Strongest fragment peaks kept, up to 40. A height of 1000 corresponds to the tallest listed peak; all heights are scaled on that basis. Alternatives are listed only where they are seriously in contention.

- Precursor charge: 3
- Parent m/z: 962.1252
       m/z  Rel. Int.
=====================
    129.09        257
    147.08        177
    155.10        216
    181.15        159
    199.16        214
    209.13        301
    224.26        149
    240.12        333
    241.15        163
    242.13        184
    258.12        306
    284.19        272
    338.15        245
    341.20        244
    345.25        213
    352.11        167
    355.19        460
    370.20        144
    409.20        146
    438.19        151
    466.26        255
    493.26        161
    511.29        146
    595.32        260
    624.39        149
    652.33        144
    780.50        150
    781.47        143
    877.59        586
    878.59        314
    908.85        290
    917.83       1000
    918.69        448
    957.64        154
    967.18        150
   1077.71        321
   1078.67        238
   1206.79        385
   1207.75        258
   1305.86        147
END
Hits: no peptide assigned

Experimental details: The sample was obtained from Mus musculus. Mass spectrometer: Orbitrap Fusion Lumos. Fragment m/z values are accurate only to about 0.5.